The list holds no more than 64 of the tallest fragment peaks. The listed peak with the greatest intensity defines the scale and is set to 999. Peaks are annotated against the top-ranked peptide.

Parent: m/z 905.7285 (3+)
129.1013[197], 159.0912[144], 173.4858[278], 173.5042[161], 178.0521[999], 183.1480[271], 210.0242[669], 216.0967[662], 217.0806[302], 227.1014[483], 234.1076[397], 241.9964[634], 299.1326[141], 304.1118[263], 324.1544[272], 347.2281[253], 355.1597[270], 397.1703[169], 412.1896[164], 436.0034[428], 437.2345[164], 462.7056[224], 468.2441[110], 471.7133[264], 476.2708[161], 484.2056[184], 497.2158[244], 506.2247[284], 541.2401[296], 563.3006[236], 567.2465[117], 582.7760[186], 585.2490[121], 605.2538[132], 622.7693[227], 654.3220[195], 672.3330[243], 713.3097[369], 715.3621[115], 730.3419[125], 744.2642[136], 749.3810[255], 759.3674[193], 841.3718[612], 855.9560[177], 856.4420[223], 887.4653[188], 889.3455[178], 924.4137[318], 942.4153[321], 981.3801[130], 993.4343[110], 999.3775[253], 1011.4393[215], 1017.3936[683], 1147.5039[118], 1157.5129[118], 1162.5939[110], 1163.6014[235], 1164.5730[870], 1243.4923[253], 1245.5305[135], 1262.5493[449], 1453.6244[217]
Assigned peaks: y2 +QS (234.1076), y13 (1262.5493), b9 (889.3455), b10 +Q (1017.3936), b12 +PE (1243.4923), b14 +PL (1453.6244), y2-H2O (216.0967), y2-NH3 (217.0806), y3-NH3 (304.1118), y13-NH3 (1245.5305), b10-H2O (999.3775), int. PEP (324.1544), int. PEQ (355.1597), int. PPSD (397.1703), int. EQPE (484.2056), int. PPSDST (585.2490)
Proposed peptides: {"SSVGDC[Carbamidomethyl]GPEQPEPLPPSDSTGAQTSQS": 0.60, "something else": 0.40}
Measured neutral mass: 2714.164 Da

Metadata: The sample was taken from Mus musculus. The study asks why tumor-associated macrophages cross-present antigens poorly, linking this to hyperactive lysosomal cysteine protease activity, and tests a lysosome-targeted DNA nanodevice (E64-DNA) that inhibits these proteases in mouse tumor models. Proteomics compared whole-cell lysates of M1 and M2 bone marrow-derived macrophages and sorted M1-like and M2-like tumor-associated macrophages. Protein digestion was performed with trypsin. MS2 spectra: HCD, acquired on Orbitrap Fusion Lumos.